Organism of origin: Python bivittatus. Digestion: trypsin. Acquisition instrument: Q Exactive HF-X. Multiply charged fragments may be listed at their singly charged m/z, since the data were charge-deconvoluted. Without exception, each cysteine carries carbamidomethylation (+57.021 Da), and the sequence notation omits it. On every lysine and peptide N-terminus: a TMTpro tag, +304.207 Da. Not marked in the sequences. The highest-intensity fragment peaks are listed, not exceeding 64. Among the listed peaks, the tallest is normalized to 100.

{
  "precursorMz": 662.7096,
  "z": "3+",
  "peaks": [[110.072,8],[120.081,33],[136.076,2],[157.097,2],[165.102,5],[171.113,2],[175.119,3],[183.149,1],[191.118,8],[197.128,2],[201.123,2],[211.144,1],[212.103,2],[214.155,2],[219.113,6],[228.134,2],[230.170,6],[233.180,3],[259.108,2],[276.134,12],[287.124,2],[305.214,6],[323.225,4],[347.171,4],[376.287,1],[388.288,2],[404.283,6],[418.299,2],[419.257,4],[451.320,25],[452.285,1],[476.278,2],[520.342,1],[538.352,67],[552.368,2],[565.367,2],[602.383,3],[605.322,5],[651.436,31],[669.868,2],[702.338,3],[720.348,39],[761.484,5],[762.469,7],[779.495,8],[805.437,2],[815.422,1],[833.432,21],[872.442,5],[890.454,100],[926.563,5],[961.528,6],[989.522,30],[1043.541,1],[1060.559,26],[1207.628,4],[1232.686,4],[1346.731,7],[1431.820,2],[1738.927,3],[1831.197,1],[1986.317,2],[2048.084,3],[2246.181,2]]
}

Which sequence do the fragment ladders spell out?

Neutral precursor mass: 1985.107 Da, from m/z 662.7096 at charge 3+.

Reading the y ions from the C-terminus, with water plus a proton (19.018) as the start:
y1 451.320: +432.302 = K(+304.21)
y2 538.352: +87.032 = S
y3 651.436: +113.084 = L/I
y4 779.495: +128.059 = Q
y5 926.563: +147.068 = F
From the final y ion to the full peptide (MH+): 1059.55 = an unresolved gap

b series from the N-terminal end, starting value H+ (1.007):
b1 419.257: +418.250 = N with the terminal +304.21
b2 476.278: +57.021 = G
b3 605.322: +129.044 = E
b4 720.348: +115.026 = D
b5 833.432: +113.084 = L/I
b6 890.454: +57.022 = G
b7 989.522: +99.068 = V
b8 1060.559: +71.037 = A
b9 1207.628: +147.069 = F

So the match is NGEDLGVAFQISK, and its mass works out to 1985.108 Da. The masses do not tell L from I, so that choice is not read from the ladders.

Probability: 99%
Marked peaks:
451.32,y(1)
538.35,y(2)
651.44,y(3)
779.50,y(4)
926.56,y(5)
419.26,b(1)
476.28,b(2)
605.32,b(3)
720.35,b(4)
833.43,b(5)
890.45,b(6)
989.52,b(7)
1060.56,b(8)
1207.63,b(9)
520.34,y(2)-18
761.48,y(4)-18
762.47,y(4)-17
702.34,b(4)-18
815.42,b(5)-18
872.44,b(6)-18
1043.54,b(8)-17
805.44,a(5)
961.53,a(7)
157.10,internal GV
171.11,internal LG
191.12,internal AF-28
201.12,internal IS
219.11,internal AF
228.13,internal GVA
276.13,internal FQ
347.17,internal AFQ
120.08,Imm-F
305.21,cleaved tag